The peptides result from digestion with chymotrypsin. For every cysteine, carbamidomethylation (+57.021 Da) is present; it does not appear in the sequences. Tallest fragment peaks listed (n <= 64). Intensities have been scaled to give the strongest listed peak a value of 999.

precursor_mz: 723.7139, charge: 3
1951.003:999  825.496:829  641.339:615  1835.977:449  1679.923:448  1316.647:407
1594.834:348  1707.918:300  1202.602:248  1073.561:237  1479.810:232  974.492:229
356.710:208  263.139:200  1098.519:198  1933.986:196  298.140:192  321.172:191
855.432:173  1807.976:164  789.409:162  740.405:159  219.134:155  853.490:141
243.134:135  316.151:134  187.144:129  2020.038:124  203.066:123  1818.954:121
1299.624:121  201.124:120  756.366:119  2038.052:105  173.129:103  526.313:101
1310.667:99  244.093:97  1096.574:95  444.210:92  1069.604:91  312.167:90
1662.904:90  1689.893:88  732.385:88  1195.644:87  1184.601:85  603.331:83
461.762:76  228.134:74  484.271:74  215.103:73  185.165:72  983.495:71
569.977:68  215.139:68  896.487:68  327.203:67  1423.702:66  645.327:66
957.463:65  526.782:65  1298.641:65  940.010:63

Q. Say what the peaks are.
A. 219.134 is y(2)+, 974.492 is y(8)+, 1073.561 is y(9)+, 1202.602 is y(10)+, 1316.647 is y(11)+, 526.313 is b(5)+, 641.339 is b(6)+, 321.172 is b(6)++, 740.405 is b(7)+, 853.490 is b(8)+, 484.271 is b(9)++, 1096.574 is b(10)+, 1195.644 is b(11)+, 1594.834 is b(14)+, 1707.918 is b(15)+, 1835.977 is b(16)+, 1951.003 is b(17)+, 2038.052 is b(18)+, 201.124 is y(2)-H2O+, 316.151 is y(3)-H2O+, 444.210 is y(4)-H2O+, 957.463 is y(8)-NH3+, 1184.601 is y(10)-H2O+, 1298.641 is y(11)-H2O+, 1299.624 is y(11)-NH3+, 312.167 is b(6)-H2O++, 732.385 is b(13)-NH3++, 789.409 is b(14)-NH3++, 1689.893 is b(15)-H2O+, 1818.954 is b(16)-NH3+, 1933.986 is b(17)-NH3+, 2020.038 is b(18)-H2O+, 825.496 is a(8)+, 1679.923 is a(15)+, 1807.976 is a(16)+, 203.066 is internal-DS, 215.103 is internal-DV, 228.134 is internal-IN, 244.093 is internal-NE, 327.203 is internal-VIN

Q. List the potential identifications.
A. RGPSKDVINEVERNLQDSL
P(correct): 99%

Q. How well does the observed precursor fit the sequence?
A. Since the calculated m/z is 723.7135, the error works out to +0.6 ppm.

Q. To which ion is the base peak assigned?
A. The m/z 1951.003 peak is b(17)+, meaning the first 17 residues (RGPSKDVINEVERNLQD), charge 1+.